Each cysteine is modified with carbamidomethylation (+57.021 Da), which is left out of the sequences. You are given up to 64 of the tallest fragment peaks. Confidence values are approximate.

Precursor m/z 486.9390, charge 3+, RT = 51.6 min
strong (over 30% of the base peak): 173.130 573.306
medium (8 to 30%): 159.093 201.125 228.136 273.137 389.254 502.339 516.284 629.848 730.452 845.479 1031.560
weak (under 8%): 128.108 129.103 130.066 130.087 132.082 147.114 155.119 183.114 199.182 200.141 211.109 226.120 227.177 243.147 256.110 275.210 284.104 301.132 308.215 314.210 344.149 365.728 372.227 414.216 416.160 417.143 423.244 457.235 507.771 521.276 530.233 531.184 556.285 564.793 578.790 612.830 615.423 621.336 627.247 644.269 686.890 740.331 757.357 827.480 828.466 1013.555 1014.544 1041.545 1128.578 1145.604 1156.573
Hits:
#1 SLINWDDLINKK	0.99
Elemental formula: C66H107N17O20
Bond coverage: 10 of 11
Species: Homo sapiens
Measured neutral mass: 1457.795 Da
Order not fixed by the main ion series: S1-L2
What each peak is: 129.103 -> y1-H2O+, 130.087 -> y1-NH3+, 147.114 -> y1+, 159.093 -> imm. W, 173.130 -> a2+, 183.114 -> b2-H2O+, 199.182 -> int. LI-CO, 200.141 -> int. IN-CO, 201.125 -> b2+, 227.177 -> int. LI, 228.136 -> int. IN, 243.147 -> int. NK, 273.137 -> int. NW-CO, 275.210 -> y2+, 301.132 -> int. NW, 308.215 -> y5++, 314.210 -> b3+, 344.149 -> int. DDL, 365.728 -> y6++, 372.227 -> y3-NH3+, 389.254 -> y3+, 414.216 -> int. INW, 416.160 -> int. NWD, 417.143 -> int. WDD, 423.244 -> y7++, 457.235 -> int. DDLI, 502.339 -> y4+, 507.771 -> y8-NH3++, 516.284 -> y8++, 531.184 -> int. NWDD, 564.793 -> y9-NH3++, 573.306 -> y9++, 615.423 -> y5+, 621.336 -> y10-NH3++, 629.848 -> y10++, 730.452 -> y6+, 845.479 -> y7+, 1013.555 -> y8-H2O+, 1031.560 -> y8+, 1128.578 -> y9-NH3+, 1145.604 -> y9+

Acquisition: The sample originates from Homo sapiens. The spectra were recorded with HCD fragmentation.